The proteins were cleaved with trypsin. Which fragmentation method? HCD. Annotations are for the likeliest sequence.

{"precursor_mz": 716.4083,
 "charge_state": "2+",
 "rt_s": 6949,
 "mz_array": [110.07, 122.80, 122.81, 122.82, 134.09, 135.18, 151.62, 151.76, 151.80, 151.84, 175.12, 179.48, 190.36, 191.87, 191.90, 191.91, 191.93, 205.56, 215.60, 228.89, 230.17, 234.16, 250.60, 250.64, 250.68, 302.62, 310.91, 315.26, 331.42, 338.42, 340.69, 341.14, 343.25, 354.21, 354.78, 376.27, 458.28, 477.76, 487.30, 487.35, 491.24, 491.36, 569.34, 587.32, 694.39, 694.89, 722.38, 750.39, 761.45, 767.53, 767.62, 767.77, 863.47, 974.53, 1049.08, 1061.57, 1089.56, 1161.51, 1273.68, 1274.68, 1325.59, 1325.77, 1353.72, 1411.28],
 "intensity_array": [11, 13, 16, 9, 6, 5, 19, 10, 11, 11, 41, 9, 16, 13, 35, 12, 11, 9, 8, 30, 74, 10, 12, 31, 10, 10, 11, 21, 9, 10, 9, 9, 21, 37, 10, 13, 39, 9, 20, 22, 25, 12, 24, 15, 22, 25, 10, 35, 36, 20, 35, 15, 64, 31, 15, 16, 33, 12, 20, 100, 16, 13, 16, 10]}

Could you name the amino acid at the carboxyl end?
Arginine, i.e. R.

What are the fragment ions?
| m/z | ion |
|---|---|
| 175.12 | y1 +R |
| 569.34 | y5 |
| 974.53 | y8 +EYI |
| 1089.56 | y9 +D |
| 343.25 | b1 +[TMT6plex]-I |
| 458.28 | b2 +D |
| 587.32 | b3 +E |
| 750.39 | b4 +Y |
| 863.47 | b5 +I |
| 1061.57 | b7 +PT |
| 354.21 | y3-NH3 |
| 315.26 | a1 |
| 230.17 | tag ion |

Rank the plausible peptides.
[TMT6plex]-IDEYIPTPVR
Confidence: near certain, 99%